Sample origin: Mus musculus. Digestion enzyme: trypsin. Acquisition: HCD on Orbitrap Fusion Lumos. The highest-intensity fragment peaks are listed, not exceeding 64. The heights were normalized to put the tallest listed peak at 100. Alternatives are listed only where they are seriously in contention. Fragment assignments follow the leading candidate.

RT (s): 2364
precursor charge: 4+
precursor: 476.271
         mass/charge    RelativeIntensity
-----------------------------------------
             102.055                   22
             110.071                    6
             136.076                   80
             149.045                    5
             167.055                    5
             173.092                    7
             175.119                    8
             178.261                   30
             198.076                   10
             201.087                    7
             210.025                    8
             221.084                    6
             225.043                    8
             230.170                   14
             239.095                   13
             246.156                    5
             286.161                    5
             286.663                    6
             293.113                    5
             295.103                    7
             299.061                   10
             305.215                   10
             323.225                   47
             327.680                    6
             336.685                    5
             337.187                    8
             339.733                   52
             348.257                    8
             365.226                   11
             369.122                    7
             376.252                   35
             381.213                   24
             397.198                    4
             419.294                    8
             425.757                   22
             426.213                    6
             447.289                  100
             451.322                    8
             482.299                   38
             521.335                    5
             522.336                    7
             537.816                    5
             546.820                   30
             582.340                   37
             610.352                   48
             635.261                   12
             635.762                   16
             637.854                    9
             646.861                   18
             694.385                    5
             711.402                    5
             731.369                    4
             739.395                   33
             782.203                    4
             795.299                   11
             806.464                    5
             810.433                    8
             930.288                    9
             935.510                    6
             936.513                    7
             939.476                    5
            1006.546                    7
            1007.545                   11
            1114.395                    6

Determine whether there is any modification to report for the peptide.
Modified: yes (a TMTpro tag on the N-terminus and a TMTpro tag on K12).

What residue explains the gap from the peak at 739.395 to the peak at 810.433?
Peak-to-peak difference 71.038; matches alanine (A), residue mass 71.037.

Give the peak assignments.
immonium E: 102.055
immonium Y: 136.076
int(EA-CO): 173.092
int(EA): 201.087
int(YE): 293.113
whole tag: 305.215
y3²⁺: 339.733
a1: 348.257
b1: 376.252
a2: 419.294
y5²⁺: 425.757
b2: 447.289
y1: 451.322
y6²⁺: 482.299
y7-H2O²⁺: 537.816
y7²⁺: 546.820
y8²⁺: 582.340
b3: 610.352
y9-H2O²⁺: 637.854
y9²⁺: 646.861
a4: 711.402
b4: 739.395
b5: 810.433
b6: 939.476

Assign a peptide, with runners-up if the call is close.
1) (tmtpro)-AAYEAELGDARK(tmtpro), 99%